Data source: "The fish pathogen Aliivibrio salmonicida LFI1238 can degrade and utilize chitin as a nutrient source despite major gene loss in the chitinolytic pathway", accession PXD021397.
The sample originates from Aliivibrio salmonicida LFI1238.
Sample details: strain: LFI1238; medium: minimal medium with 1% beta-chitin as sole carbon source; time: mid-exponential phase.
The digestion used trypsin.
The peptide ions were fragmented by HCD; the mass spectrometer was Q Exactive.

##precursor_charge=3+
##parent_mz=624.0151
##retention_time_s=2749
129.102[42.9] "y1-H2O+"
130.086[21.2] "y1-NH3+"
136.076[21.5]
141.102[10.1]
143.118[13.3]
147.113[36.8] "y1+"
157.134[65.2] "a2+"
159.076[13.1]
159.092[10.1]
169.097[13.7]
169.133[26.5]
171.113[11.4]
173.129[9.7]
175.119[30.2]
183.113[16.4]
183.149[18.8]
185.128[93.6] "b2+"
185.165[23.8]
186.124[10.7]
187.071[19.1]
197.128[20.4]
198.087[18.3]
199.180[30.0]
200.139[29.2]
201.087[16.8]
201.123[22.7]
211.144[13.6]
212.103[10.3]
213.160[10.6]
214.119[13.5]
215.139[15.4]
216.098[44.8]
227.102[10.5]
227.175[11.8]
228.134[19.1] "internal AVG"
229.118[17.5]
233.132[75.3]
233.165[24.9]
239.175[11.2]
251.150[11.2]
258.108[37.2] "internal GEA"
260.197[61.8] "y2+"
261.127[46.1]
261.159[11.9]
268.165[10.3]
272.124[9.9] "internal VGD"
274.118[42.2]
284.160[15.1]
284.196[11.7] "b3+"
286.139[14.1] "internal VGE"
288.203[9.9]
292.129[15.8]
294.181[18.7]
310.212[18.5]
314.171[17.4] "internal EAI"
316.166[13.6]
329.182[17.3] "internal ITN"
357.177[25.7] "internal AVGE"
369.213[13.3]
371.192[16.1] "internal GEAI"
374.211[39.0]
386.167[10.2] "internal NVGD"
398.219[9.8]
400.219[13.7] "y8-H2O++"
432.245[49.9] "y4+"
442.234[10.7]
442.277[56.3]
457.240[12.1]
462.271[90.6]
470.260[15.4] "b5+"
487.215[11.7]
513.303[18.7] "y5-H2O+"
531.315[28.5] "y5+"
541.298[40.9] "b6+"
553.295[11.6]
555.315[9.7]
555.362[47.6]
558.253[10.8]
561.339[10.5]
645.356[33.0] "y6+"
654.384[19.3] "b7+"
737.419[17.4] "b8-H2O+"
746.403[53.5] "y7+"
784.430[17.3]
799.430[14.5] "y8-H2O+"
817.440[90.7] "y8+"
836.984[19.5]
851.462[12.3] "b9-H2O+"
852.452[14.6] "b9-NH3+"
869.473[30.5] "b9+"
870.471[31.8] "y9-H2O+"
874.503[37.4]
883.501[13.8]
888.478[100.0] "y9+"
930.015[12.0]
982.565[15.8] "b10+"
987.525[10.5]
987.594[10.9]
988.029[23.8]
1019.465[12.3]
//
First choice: LAVGEAITNIAATNVGDIK [0.99]
PTMs: none
Elemental formula: C81H140N22O28
Precursor error: +1.5 ppm
Matched intensity: 45%
Backbone bonds with an ion: 14 of 18
Observed mass: 1869.023 Da
Residues the ladder does not order: L1-A2, G4-E5, T8-N9, G16-D17